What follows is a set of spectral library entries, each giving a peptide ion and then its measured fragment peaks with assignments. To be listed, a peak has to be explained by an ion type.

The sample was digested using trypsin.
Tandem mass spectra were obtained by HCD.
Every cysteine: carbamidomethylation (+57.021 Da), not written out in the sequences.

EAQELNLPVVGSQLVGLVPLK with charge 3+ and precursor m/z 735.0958
169.133	136	internal-PV-CO
183.075	72	b2-H2O
183.149	206	internal-LP-CO
197.128	187	internal-PV
200.102	68	internal-AQ
211.143	164	internal-LP
216.097	74	internal-SQ
228.133	79	internal-LN
242.149	38	internal-QL
255.107	55	internal-GSQ-H2O
258.107	137	internal-QE
260.196	85	y2
270.180	108	internal-LVG
273.119	59	internal-GSQ
296.196	83	internal-PVV
310.211	45	internal-LPV
311.135	217	b3-H2O
329.144	56	b3
339.166	68	internal-ELN-H2O
339.237	55	y3-H2O
357.176	58	internal-ELN
357.248	999	y3
371.190	45	internal-QEL
383.264	41	internal-LVGL
386.202	40	internal-GSQL
440.175	155	b4-H2O
456.316	196	y4
553.264	57	b5-H2O
554.249	71	b5-NH3
568.308	58	internal-PVVGSQ
626.422	228	y6
668.292	51	b6-NH3
685.314	60	b6
725.489	204	y7
780.382	155	b7-H2O
798.395	171	b7
1110.692	58	y11
Est. probability: 99%